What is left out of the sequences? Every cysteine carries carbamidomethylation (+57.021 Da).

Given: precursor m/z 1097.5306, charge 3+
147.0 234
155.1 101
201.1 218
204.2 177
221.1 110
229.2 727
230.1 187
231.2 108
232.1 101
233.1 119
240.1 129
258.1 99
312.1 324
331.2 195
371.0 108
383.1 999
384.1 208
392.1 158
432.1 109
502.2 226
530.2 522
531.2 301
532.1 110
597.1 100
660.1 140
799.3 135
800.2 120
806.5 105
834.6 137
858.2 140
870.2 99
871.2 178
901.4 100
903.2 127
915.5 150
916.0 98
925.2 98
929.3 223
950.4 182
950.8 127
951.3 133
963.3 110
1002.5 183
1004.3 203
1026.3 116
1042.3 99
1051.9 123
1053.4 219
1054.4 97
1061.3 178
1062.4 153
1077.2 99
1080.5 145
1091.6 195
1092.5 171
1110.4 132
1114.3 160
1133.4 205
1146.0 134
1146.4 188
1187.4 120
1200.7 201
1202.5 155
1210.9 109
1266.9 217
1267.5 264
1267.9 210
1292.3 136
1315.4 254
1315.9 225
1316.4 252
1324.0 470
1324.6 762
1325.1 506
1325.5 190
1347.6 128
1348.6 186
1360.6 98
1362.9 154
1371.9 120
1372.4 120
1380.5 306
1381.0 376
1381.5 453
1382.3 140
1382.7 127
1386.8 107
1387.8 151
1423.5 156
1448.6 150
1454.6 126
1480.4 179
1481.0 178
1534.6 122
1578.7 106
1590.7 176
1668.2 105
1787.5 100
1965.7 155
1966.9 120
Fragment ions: y1 +K 147.0, y3 +AI 331.2, y9 901.4, y10 +T 1002.5, y12 +PT 1200.7, y24^2+ 1315.4, y25^2+ +L 1372.4, b2 +Q[Deamidated]A 201.1, b10 1146.4, b16^2+ 916.0, b25^2+ 1381.0, b3-H2O 312.1, b4-H2O 383.1, b5-H2O 530.2, b8-H2O 871.2, b27^2+ or y27^2+ 1481.0, prec-H2O^3+ 1091.6, b4-H2O isotope 384.1
Assignment: Q[Deamidated]AEAFLNNQEYVLAHTEMPTTLEGAEAAIK
Confidence: 35%
Alternatives: none of these (65%)
Observed mass: 3289.570 Da

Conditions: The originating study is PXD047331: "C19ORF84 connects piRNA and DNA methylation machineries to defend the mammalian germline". The sample was sourced from Mus musculus. Protease for the digest: trypsin. Instrument: Orbitrap Fusion Lumos; fragmentation: HCD. The fragment scans are low resolution (about ±0.5 m/z).